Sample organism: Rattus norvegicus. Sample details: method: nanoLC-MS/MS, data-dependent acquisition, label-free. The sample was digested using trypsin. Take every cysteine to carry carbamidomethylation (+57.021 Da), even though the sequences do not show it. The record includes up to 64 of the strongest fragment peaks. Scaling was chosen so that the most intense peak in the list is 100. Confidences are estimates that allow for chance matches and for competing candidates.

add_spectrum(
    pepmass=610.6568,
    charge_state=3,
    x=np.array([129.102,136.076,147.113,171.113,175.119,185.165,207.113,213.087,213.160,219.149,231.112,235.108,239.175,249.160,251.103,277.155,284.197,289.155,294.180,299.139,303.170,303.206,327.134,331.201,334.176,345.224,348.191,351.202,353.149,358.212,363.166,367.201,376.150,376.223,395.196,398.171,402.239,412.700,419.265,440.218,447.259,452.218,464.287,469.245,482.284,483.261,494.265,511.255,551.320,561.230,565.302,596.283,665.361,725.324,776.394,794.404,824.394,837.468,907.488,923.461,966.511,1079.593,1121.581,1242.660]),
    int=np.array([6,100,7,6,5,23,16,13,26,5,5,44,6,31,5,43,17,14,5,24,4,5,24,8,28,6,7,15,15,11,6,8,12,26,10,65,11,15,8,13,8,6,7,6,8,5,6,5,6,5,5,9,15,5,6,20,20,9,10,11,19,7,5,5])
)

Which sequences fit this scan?
1. VLYPDYIEQNIHAVR - confident

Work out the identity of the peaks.
136.076 → immonium Y
175.119 → y1
185.165 → a2
213.160 → b2
345.224 → y3
358.212 → b3-H2O
376.150 → YPD internal
376.223 → b3
482.284 → y4
837.468 → y7
966.511 → y8
1079.593 → y9
1242.660 → y10

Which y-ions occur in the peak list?
y1, y3, y4, y7, y8, y9 and y10.

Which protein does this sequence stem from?
RCG27585, isoform CRA_a (rCG_27585, A6K7E7), residues 86 to 100.

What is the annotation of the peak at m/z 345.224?
Peak at m/z 345.224, assigned y3: the last 3 residues (AVR), charge 1+.